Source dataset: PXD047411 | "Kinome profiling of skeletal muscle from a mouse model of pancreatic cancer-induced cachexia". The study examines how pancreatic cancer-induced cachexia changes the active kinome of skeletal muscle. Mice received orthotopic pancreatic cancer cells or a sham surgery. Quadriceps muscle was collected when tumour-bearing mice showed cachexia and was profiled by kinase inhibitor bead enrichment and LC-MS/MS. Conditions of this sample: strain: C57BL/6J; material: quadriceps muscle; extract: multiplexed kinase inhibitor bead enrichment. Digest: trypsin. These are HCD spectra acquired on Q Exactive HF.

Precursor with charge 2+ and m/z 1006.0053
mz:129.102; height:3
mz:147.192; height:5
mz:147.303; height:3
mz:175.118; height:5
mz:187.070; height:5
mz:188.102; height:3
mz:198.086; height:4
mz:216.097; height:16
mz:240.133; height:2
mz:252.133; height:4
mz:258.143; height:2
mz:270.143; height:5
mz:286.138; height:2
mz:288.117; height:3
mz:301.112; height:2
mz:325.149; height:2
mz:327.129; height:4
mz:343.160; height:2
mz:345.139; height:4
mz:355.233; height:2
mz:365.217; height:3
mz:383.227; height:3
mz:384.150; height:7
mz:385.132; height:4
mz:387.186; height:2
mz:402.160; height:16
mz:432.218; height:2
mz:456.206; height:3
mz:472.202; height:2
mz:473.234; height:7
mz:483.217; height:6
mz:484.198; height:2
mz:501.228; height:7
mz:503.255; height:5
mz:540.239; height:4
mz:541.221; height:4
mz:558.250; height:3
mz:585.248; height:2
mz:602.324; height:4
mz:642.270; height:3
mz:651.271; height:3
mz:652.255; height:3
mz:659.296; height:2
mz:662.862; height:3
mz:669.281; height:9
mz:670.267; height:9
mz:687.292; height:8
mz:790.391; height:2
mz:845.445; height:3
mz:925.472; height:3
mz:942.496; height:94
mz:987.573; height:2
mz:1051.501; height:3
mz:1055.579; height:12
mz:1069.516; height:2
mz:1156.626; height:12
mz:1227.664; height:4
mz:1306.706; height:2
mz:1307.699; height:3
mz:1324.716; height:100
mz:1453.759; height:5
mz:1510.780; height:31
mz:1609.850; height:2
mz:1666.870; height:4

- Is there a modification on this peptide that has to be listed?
  No modification to report.

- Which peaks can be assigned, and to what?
  175.118 y(1), 432.218 y(3), 503.255 y(4), 602.324 y(5), 845.445 y(8), 942.496 y(9), 1055.579 y(10), 1156.626 y(11), 1227.664 y(12), 1324.716 y(13), 662.862 y(13)²⁺, 1453.759 y(14), 1510.780 y(15), 1609.850 y(16), 1666.870 y(17), 216.097 b(2), 345.139 b(3), 402.160 b(4), 501.228 b(5), 558.250 b(6), 687.292 b(7), 1069.516 b(11), 925.472 y(9)-NH3, 1306.706 y(13)-H2O, 1307.699 y(13)-NH3, 198.086 b(2)-H2O, 327.129 b(3)-H2O, 384.150 b(4)-H2O, 385.132 b(4)-NH3, 483.217 b(5)-H2O, 484.198 b(5)-NH3, 540.239 b(6)-H2O, 541.221 b(6)-NH3, 669.281 b(7)-H2O, 670.267 b(7)-NH3, 1051.501 b(11)-H2O, 188.102 a(2), 473.234 a(5), 659.296 a(7), 187.070 EG internal, 252.133 PAT-H2O internal, 270.143 PAT internal, 286.138 EGV internal, 288.117 TEG internal, 343.160 EGVG internal, 383.227 PATI internal, 387.186 TEGV internal

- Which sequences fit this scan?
  NTEGVGEPATIPGSVVAQER, 99%